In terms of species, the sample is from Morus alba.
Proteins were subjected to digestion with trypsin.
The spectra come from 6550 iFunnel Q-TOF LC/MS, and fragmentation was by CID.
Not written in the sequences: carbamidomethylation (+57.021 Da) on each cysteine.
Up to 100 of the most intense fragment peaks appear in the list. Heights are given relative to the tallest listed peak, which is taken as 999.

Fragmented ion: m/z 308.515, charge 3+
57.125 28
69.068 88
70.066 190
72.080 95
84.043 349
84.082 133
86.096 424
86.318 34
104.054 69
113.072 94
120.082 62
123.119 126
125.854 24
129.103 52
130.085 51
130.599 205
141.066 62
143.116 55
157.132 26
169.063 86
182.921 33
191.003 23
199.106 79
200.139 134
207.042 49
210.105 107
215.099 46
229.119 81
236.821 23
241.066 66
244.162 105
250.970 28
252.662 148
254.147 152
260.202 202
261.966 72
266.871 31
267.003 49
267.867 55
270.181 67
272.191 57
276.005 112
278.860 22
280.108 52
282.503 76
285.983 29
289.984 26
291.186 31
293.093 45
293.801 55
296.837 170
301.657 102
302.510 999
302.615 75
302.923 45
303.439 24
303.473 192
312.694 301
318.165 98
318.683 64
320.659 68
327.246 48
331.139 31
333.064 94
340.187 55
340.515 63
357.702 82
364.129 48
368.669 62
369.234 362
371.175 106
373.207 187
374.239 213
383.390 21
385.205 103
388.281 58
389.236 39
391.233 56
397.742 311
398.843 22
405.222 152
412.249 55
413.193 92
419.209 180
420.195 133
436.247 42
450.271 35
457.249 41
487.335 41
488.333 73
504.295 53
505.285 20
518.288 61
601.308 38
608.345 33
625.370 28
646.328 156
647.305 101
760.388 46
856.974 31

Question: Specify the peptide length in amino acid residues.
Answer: Residues: 8.

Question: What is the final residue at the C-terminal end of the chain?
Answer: The residue is lysine (K).

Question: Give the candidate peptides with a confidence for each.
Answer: EGIHINLK [probable, 95%]

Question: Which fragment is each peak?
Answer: 84.04: Imm-E-H2O; 86.10: Imm-L/I; 129.10: y1-H2O; 130.09: y1-NH3; 130.60: y2^2; 169.06: b2-H2O; 210.11: b4-H2O^2; 244.16: y4^2; 302.51: precursor-H2O^3; 312.69: y5^2; 369.23: y6^2; 374.24: y3; 389.24: y7-NH3^2; 397.74: y7^2; 419.21: b4-H2O; 646.33: b6-H2O; 647.31: b6-NH3; 760.39: b7-NH3

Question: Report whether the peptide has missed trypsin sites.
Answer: Missed cleavages: none.

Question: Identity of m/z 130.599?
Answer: Assignment for m/z 130.599: y2^2, i.e. the last 2 residues (LK), charge 2+.

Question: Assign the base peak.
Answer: Ion: precursor-H2O^3. m/z: 302.510. Corresponds to the whole peptide after loss of water.

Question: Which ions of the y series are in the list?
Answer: y2, y3, y4, y5, y6 and y7.